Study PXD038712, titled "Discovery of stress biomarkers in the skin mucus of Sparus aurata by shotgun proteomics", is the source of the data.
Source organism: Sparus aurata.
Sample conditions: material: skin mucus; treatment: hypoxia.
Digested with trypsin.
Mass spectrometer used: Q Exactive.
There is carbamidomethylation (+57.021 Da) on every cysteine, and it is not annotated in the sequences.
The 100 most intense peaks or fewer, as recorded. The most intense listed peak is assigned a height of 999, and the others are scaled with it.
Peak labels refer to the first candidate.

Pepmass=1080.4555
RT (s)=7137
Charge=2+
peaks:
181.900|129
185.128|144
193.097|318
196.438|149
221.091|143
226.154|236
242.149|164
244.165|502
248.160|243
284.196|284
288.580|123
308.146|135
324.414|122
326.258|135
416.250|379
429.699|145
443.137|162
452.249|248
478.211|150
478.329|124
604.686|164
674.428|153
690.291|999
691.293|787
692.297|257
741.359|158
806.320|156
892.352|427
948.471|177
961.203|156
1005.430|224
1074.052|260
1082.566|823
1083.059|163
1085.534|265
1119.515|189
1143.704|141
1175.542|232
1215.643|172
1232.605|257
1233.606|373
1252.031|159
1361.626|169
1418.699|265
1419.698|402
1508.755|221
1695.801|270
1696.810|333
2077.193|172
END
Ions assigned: 248.160: y2+ +TK | 478.211: y4+ +DD | 690.291: y6+ +PD | 892.352: y8+ +SD | 1005.430: y9+ +L | 221.091: b2+ +GY | 193.097: a2+ | 443.137: int(DPDD) | 691.293: y6+ isotope | 692.297: y6+ 2nd isotope
Sequence: GYFDEGMNQILSDPDDDTK
Probability correct: 90%
Calculated mass: 2158.9001 Da
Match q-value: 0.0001
From protein: Epiplakin 1 (EPPK1, A0A671YTV5)
Protein's organism: Sparus aurata
Neutral mass: 2158.896 Da
Stretches of unproven order: G1-Y2, F3-I10, S12-D13, P14-D15, T18-K19